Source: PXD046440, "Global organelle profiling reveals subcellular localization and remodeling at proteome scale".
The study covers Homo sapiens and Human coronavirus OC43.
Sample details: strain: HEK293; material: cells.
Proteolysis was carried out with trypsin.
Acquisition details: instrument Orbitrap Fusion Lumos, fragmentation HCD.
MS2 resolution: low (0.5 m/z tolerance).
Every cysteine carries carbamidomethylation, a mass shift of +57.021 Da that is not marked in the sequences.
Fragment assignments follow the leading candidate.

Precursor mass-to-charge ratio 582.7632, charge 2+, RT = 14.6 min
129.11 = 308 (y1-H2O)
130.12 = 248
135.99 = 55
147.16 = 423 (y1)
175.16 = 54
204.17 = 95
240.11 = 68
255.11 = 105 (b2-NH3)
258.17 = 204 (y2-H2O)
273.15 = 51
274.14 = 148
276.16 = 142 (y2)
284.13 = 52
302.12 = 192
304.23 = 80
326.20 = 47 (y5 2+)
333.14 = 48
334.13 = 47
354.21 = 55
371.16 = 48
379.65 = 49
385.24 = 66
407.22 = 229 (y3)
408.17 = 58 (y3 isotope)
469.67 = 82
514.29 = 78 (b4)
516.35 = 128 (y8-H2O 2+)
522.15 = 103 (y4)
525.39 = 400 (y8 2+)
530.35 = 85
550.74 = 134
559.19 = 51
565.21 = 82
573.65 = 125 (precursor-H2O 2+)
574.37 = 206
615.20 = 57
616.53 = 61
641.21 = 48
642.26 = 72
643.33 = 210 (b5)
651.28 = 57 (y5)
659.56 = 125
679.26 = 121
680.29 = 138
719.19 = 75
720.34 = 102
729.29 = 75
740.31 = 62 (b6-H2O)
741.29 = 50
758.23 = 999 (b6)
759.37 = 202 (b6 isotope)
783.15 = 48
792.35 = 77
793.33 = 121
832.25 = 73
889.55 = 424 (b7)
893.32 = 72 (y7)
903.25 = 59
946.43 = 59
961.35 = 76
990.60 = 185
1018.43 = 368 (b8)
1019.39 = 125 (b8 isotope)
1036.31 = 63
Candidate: DRELEDMEK
Reliability: 99%
Formula: C46H77N13O20S; Matched intensity: 57%; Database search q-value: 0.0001; Order not shown by the fragments: E3-L4